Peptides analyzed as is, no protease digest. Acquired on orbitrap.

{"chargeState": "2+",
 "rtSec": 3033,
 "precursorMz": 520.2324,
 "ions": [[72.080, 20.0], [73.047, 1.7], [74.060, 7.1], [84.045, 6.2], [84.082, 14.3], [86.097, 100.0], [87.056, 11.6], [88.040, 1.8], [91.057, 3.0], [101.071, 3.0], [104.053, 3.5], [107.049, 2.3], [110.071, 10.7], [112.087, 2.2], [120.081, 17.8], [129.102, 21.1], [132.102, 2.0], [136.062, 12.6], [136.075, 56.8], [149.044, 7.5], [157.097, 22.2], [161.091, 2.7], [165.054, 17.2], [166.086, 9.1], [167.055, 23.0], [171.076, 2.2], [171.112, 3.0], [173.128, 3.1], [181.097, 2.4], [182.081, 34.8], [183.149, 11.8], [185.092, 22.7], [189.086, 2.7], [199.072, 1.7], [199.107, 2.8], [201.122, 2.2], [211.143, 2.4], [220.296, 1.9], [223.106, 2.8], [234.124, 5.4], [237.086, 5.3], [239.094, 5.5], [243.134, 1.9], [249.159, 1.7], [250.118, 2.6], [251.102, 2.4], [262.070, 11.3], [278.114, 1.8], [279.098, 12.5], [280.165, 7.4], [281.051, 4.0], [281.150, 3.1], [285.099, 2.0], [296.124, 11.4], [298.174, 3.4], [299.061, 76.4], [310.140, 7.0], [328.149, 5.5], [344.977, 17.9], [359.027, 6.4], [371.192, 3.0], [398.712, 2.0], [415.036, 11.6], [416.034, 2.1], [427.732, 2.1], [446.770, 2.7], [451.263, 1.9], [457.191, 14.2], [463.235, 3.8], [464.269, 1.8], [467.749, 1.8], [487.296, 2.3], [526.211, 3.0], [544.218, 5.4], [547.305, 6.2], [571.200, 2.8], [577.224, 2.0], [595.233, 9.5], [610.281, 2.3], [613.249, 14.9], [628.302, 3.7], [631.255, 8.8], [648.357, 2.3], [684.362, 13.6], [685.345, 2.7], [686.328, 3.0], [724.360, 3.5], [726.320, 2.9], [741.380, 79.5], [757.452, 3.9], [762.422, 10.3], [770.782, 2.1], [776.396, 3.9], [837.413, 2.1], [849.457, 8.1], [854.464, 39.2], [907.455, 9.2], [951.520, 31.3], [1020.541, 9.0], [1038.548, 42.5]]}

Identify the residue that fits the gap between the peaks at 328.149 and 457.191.
Spacing 129.042 -> glutamate (E), residue mass 129.043.

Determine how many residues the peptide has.
Number of residues: 9.

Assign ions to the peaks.
182.081: y1, 296.124: y2, 199.107: b2, 328.149: b3, 457.191: b4, 544.218: b5, 631.255: b6, 278.114: y2-H2O, 279.098: y2-NH3, 181.097: b2-H2O, 310.140: b3-H2O, 526.211: b5-H2O, 613.249: b6-H2O, 171.112: a2, 74.060: imm T, 84.045: imm E-H2O, 86.097: imm L/I, 87.056: imm N, 136.075: imm Y

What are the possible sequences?
PTEESSINY [99%]
Likely co-fragmented peptide: SPLGHRMQL, charge 2, m/z 519.78; its peaks: 132.102: y1, 185.092: b2, 298.174: b3, 648.357: b6, 684.362: y5, 741.380: y6, 854.464: y7, 907.455: b8, 951.520: y8